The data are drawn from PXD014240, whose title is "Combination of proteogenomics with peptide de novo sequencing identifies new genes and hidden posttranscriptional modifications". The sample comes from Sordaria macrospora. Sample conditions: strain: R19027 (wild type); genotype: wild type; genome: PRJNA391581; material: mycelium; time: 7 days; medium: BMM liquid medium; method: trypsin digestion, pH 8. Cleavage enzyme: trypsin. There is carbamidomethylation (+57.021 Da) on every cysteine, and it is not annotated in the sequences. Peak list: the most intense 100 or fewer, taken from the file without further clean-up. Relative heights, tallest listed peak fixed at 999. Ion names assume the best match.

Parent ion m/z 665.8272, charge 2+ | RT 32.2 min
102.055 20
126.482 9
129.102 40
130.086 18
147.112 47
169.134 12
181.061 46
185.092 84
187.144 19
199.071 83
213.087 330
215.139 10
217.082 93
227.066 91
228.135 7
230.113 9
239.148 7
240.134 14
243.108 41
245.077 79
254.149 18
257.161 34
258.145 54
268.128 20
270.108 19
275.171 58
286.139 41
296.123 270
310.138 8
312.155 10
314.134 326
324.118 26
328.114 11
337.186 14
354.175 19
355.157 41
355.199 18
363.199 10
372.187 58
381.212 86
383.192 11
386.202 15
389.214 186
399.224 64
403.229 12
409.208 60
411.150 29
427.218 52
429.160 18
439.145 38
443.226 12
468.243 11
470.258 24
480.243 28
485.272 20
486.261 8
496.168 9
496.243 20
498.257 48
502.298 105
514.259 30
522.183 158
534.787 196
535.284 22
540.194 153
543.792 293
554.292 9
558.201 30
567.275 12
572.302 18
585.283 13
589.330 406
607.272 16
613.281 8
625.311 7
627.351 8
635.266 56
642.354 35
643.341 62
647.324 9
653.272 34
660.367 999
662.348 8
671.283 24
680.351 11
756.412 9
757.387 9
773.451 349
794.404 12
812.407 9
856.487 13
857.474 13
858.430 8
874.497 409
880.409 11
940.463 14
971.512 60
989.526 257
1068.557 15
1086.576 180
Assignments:
- 147.112: y(1)
- 275.171: y(2)
- 389.214: y(3)
- 502.298: y(4)
- 589.330: y(5)
- 660.367: y(6)
- 773.451: y(7)
- 874.497: y(8)
- 989.526: y(9)
- 1086.576: y(10)
- 543.792: y(10)^2
- 245.077: b(2)
- 558.201: b(5)
- 671.283: b(6)
- 129.102: y(1)-H2O
- 130.086: y(1)-NH3
- 257.161: y(2)-H2O
- 258.145: y(2)-NH3
- 372.187: y(3)-NH3
- 485.272: y(4)-NH3
- 572.302: y(5)-NH3
- 642.354: y(6)-H2O
- 643.341: y(6)-NH3
- 856.487: y(8)-H2O
- 857.474: y(8)-NH3
- 971.512: y(9)-H2O
- 486.261: y(9)-H2O^2
- 534.787: y(10)-H2O^2
- 227.066: b(2)-H2O
- 324.118: b(3)-H2O
- 439.145: b(4)-H2O
- 540.194: b(5)-H2O
- 653.272: b(6)-H2O
- 102.055: a(1)
- 217.082: a(2)
- 314.134: a(3)
- 185.092: internal DP-CO
- 187.144: internal TI-CO
- 213.087: internal DP
- 215.139: internal TI
- 228.135: internal LN
- 243.108: internal NQ
- 328.114: internal DPD
- 386.202: internal ASLN
- 427.218: internal PDTI
- 429.160: internal DPDT
- 443.226: internal SLNQ
- 498.257: internal PDTIA
- 585.283: internal PDTIAS
- 535.284: y(10)-H2O^2 13C
Suggested sequence: EDPDTIASLNQK
Reliability: 0.99
PTMs: none
Chemical formula: C55H91N15O23
Mass error: -1.0 ppm
Intensity explained: 79%
Backbone bonds with an ion: 10 of 11
From protein: Uncharacterized protein (SMACR_09071, A0A8S9A269)
Position in protein: 127-138
Taxon: Sordaria macrospora
Measured neutral mass: 1329.640 Da